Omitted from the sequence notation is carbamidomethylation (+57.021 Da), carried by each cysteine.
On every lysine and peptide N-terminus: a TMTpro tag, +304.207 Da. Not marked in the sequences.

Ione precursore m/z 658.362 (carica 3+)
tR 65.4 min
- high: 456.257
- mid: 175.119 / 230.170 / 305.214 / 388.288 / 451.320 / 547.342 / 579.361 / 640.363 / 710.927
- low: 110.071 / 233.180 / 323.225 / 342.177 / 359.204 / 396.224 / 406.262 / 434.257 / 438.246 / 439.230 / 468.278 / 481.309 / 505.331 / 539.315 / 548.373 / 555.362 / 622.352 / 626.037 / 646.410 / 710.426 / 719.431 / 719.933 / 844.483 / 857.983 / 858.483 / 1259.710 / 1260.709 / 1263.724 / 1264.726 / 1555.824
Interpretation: TVAS[Phospho]IKNDPPSR (strong, 90%)
Mods: phosphorylation on S4
Monoisotopic mass: 1972.0640 Da
Intensity explained: 49%
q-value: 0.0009
Protein: Kinesin-like protein KIF2A (KIF2A, O00139)
Location: 97-108
Taxon: Homo sapiens
Precursor neutral mass: 1972.064 Da
Matched peaks: 175.119 is y1 | 305.214 is tag ion | 342.177 is y3-NH3 | 359.204 is y3 | 406.262 is b1 | 438.246 is y4-H2O | 439.230 is y4-NH3 | 456.257 is y4 | 505.331 is b2 | 548.373 is a3 | 710.426 is b8-H3PO4++ | 710.927 is b8-H3PO4++ isotope

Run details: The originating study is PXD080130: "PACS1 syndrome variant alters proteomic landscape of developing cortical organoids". The sample was sourced from Homo sapiens. The sample: material: cortical organoids. Digestion protease: trypsin. The instrument was Orbitrap Fusion Lumos, and the fragmentation method was HCD.